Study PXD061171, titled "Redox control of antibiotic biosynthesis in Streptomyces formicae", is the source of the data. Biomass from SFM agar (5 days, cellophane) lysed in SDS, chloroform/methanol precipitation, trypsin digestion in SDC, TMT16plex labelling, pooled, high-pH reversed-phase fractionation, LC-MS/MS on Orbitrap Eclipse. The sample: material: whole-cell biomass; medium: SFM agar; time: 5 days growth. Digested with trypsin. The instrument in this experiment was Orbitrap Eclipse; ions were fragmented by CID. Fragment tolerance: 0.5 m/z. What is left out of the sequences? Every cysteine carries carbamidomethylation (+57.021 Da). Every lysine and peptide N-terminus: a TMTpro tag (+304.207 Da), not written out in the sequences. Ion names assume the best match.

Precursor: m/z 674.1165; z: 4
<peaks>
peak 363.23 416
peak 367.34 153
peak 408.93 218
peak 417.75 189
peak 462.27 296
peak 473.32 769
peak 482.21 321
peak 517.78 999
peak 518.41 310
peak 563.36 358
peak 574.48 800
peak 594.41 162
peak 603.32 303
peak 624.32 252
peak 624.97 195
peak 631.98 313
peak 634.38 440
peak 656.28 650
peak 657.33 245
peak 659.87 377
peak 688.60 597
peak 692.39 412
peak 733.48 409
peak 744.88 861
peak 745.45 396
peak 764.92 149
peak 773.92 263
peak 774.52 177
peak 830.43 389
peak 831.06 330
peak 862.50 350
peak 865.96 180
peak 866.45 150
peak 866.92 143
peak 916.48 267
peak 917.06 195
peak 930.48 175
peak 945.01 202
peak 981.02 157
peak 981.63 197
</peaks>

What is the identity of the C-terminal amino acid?
That is arginine (R).

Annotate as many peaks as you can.
363.23  y3 +STR
462.27  y4 +V
563.36  y5 +T
692.39  y6 +E
862.50  y8 +GL
603.32  y11²⁺ +DEV
659.87  y12²⁺ +L
773.92  y14²⁺ +DL
830.43  y15²⁺ +L
865.96  y16²⁺ +A
930.48  y17²⁺ +E
981.02  y18²⁺ +T
634.38  b3 +ETV
733.48  b4 +V
367.34  b4²⁺
417.75  b5²⁺ +T
744.88  b11²⁺
916.48  b14²⁺ +DEV
945.01  b15²⁺ +G
594.41  y11-H2O²⁺
764.92  y14-H2O²⁺

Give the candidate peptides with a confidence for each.
ETVVTEALDLLDEVGLETVSTR
Probability correct: 0.99

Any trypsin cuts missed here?
Missed cleavages: none.

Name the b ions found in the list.
b3, b4, b5, b11, b14 and b15.